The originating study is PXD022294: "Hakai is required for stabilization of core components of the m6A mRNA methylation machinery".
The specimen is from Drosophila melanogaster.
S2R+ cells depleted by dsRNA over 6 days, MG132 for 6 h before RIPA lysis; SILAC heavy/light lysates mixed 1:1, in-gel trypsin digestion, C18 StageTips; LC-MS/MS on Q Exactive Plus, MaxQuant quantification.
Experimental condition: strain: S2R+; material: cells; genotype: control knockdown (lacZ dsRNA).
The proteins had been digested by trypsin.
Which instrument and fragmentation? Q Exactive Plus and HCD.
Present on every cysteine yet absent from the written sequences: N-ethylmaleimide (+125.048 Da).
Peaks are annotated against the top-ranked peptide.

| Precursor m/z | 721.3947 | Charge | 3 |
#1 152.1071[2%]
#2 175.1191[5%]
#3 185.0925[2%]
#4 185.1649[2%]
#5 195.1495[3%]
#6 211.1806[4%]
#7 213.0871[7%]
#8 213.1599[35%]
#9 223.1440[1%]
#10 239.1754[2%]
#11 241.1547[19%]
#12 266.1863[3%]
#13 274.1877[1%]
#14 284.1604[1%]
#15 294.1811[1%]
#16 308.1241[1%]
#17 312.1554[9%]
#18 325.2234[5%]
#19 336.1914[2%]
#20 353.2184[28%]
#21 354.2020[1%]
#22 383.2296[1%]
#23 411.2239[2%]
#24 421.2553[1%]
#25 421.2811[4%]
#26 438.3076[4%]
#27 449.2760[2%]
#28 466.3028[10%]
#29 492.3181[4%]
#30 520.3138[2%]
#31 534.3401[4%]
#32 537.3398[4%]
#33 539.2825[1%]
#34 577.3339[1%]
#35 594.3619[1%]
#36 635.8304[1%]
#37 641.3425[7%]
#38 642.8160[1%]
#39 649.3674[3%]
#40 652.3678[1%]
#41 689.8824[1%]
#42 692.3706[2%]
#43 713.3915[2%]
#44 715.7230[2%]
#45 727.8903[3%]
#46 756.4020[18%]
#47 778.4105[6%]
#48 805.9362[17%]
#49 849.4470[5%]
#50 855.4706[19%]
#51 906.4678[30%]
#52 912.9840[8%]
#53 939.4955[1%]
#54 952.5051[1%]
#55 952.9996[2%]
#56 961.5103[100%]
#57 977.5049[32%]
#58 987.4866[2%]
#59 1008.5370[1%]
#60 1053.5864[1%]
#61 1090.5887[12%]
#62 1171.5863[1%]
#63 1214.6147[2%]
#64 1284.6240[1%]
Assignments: 175.1191 y1 | 185.0925 int. PD-CO | 213.0871 int. PD | 213.1599 a2 | 223.1440 b2-H2O | 241.1547 b2 | 312.1554 int. PDV | 411.2239 int. PDVV | 539.2825 int. PDVVGA | 635.8304 y10^2+ | 641.3425 y17^3+ | 692.3706 y11^2+ | 715.7230 precursor-NH3^3+ | 727.8903 y12^2+ | 756.4020 y13^2+ | 805.9362 y14^2+ | 855.4706 y15^2+ | 912.9840 y16^2+ | 952.5051 y17-H2O^2+ | 952.9996 y17-NH3^2+ | 961.5103 y17^2+ | 1171.5863 y9
Candidates, best first:
1. (+26)-ITPDVVGAIVQEATTYFRR (prob. 80%)
Neutral mass: 2161.162 Da